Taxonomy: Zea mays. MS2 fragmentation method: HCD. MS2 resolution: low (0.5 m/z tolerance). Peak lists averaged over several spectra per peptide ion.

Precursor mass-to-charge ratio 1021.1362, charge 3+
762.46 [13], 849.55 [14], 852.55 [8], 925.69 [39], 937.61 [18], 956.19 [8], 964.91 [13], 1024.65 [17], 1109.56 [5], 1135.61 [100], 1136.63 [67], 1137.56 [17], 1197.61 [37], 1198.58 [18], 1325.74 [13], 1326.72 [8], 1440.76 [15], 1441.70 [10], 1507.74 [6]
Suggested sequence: VGSDRYSSLGLPSSSQDQSSSSSDANVSTR [weak]
Assignments:
1135.61 b11
1136.63 b11 M+1
1197.61 y12
1198.58 y12 M+1
937.61 a9
1440.76 y14
849.55 y8
1325.74 y13
762.46 y7
1441.70 y14 M+1
1326.72 y13 M+1
852.55 b8